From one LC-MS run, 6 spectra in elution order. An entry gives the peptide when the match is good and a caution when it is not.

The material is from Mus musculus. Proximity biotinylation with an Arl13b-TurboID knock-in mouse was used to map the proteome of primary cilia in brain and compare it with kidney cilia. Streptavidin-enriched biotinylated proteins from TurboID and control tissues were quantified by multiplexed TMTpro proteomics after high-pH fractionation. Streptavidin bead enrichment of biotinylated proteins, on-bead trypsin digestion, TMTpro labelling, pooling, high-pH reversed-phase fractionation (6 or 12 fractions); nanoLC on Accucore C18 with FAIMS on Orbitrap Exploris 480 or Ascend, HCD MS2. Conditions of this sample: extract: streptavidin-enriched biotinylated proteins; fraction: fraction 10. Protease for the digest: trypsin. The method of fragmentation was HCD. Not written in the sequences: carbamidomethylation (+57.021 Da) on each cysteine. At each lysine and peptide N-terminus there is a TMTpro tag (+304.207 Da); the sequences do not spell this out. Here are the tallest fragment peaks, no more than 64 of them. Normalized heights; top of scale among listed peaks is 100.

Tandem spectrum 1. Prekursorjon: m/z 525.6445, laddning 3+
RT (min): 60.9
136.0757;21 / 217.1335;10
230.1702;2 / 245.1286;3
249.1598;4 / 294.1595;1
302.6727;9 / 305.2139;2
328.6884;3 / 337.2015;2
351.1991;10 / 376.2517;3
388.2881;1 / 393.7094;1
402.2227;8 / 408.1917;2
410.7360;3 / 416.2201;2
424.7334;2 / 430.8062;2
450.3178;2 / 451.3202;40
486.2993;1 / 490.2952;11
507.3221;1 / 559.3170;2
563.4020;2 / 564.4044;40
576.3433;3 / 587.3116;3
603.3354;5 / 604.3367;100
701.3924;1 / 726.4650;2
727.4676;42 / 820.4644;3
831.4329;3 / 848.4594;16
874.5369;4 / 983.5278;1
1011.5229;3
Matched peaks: 451.32 y1 +K, 564.40 y2 +I, 727.47 y3 +Y, 874.54 y4 +F, 486.30 y5++ +P, 376.25 b1 +A, 490.30 b2 +N, 604.34 b3 +N, 701.39 b4 +P, 848.46 b5 +F, 1011.52 b6 +Y, 587.31 b3-NH3, 831.43 b5-NH3, 576.34 a3, 820.46 a5, 983.53 a6, 217.13 int(PF-CO), 245.13 int(PF), 408.19 int(PFY), 136.08 imm. Y, 305.21 tag ion
Proposed peptide: ANNPFYIK - 0.99

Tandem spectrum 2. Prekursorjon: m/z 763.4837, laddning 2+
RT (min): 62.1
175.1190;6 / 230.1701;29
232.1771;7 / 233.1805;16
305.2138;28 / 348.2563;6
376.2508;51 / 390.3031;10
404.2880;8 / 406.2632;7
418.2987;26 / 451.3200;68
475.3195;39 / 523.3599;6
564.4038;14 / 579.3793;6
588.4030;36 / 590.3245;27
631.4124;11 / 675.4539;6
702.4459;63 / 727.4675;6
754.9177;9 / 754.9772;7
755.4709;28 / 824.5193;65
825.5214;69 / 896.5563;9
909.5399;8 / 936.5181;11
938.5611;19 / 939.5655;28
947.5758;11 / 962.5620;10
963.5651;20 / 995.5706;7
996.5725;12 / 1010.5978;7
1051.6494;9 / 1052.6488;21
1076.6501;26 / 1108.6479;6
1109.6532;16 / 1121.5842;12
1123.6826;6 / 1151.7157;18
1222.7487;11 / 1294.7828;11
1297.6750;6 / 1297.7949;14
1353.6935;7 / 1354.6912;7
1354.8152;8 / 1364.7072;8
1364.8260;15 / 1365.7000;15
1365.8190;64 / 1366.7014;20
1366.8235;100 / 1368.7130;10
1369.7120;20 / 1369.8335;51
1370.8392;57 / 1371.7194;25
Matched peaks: 451.32 y1 +K, 564.40 y2 +I, 727.47 y3 +Y, 824.52 y4 +P, 938.56 y5 +N, 1051.65 y6 +L, 376.25 b1 +A, 475.32 b2 +V, 588.40 b3 +L, 702.45 b4 +N, 962.56 b6 +PY, 348.26 a1, 305.21 tag ion, 825.52 y4 13C
Proposed peptide: AVLNPYIK - 0.99

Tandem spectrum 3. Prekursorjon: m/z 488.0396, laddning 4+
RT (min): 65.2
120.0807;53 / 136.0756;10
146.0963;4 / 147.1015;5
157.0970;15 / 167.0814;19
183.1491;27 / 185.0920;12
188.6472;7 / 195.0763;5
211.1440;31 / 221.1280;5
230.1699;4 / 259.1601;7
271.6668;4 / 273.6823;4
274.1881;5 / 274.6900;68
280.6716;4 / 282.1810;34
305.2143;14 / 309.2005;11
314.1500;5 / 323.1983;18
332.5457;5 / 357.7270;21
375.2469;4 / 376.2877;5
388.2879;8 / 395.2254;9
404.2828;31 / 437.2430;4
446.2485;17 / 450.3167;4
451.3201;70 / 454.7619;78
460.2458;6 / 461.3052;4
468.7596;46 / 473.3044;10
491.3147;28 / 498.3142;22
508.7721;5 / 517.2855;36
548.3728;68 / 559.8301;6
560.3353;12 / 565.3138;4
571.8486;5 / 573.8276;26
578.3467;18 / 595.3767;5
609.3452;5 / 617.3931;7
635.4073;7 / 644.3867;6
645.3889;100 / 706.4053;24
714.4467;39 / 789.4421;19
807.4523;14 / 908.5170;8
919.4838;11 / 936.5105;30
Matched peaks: none made
Proposed peptide: unknown

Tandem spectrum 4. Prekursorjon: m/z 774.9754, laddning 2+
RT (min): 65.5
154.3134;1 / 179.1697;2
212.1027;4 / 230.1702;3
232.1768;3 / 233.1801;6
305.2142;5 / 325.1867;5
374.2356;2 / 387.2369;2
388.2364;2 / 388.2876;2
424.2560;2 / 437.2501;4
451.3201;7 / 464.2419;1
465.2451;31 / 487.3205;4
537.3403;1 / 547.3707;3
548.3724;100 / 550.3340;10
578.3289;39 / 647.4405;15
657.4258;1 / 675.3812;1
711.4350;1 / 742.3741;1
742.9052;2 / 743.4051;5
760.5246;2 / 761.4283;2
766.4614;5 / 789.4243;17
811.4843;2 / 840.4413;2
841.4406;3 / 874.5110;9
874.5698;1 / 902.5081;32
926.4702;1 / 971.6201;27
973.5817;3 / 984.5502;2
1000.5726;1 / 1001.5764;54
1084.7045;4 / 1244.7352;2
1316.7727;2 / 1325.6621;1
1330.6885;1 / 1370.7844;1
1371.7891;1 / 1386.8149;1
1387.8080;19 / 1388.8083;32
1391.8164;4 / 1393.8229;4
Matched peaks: 451.32 y1 +K, 548.37 y2 +P, 647.44 y3 +V, 760.52 y4 +I, 874.57 y5 +N, 971.62 y6 +P, 1084.70 y7 +L, 465.25 b1 +C, 578.33 b2 +L, 675.38 b3 +P, 789.42 b4 +N, 902.51 b5 +I, 1001.58 b6 +V, 984.55 b6-NH3, 437.25 a1, 550.33 a2, 761.43 a4, 874.51 a5, 973.58 a6, 766.46 precursor-NH3++, 212.10 int(PN), 325.19 int(LPN), 424.26 int(PNIV), 305.21 tag ion
Proposed peptide: CLPNIVPK - 0.99

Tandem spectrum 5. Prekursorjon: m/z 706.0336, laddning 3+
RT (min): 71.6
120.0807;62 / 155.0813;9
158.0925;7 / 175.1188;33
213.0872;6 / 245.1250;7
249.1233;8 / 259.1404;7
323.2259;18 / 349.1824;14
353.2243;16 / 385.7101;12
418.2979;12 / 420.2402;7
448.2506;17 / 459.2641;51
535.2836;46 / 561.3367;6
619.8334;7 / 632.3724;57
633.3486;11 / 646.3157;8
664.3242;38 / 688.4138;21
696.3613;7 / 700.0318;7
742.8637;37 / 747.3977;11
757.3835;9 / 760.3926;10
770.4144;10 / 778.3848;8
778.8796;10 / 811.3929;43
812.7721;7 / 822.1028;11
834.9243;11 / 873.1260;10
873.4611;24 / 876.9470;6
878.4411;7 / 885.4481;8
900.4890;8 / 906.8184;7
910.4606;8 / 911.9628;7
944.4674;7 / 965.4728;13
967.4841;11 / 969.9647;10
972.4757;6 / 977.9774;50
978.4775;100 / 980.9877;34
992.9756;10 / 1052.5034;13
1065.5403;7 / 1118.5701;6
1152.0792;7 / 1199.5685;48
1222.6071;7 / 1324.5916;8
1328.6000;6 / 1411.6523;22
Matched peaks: 175.12 y1 +R, 448.25 y4 +TAT, 561.34 y5 +L, 632.37 y6 +A, 747.40 y7 +D, 878.44 y8 +M, 965.47 y9 +S, 1052.50 y10 +S, 1199.57 y11 +F, 1411.65 y13 +PD, 418.30 b1 +L, 353.22 b3++ +MR, 459.26 b5++ +PD, 619.83 b8++ +FSS, 742.86 b10++ +MD, 778.38 b11++ +A, 834.92 b12++ +L, 885.45 b13++ +T, 158.09 y1-NH3, 259.14 y2-NH3, 688.41 b3-NH3, 900.49 b5-NH3, 911.96 b14-H2O++, 700.03 precursor-H2O+++, 213.09 int(PD), 120.08 imm. F, 778.88 b11++ 13C
Proposed peptide: LMRPDFSSMDALTATR - 0.99

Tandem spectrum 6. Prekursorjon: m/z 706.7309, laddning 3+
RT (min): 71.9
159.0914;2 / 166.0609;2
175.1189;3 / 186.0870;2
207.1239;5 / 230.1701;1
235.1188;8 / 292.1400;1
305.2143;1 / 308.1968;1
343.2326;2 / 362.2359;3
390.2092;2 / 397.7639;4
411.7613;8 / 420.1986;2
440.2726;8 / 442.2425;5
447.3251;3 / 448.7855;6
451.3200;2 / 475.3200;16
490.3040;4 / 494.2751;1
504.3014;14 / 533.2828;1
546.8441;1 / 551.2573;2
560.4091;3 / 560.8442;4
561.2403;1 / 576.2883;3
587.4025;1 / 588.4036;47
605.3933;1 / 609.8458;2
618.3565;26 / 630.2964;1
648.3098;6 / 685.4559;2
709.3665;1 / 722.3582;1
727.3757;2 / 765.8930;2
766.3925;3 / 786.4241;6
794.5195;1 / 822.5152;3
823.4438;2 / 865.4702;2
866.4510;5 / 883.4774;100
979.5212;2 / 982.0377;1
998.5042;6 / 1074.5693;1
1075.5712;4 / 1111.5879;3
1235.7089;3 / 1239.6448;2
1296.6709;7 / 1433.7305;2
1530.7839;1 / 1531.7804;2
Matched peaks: 175.12 y1 +R, 390.21 y3 +SQ, 576.29 y4 +W, 786.42 y6 +PL, 883.48 y7 +P, 442.24 y7++, 998.50 y8 +D, 1111.59 y9 +L, 1239.64 y10 +Q, 1296.67 y11 +G, 1433.73 y12 +H, 1530.78 y13 +P, 765.89 y13++, 362.24 b1 +G, 475.32 b2 +L, 588.40 b3 +L, 685.46 b4 +P, 822.52 b5 +H, 411.76 b5++, 440.27 b6++ +G, 504.30 b7++ +Q, 560.84 b8++ +L, 1235.71 b9 +D, 618.36 b9++, 865.47 y7-H2O, 866.45 y7-NH3, 609.85 b9-NH3++, 447.33 a2, 560.41 a3, 794.52 a5, 186.09 int(GQ), 207.12 int(PH-CO), 235.12 int(PH), 292.14 int(PHG), 308.20 int(PPL), 420.20 int(PHGQ), 494.28 int(PPLW), 533.28 int(PHGQL), 648.31 int(PHGQLD), 709.37 int(PPLWSQ), 159.09 imm. W, 305.21 tag ion, 1531.78 y13 13C
Proposed peptide: GLLPHGQLDPPLWSQR - 0.99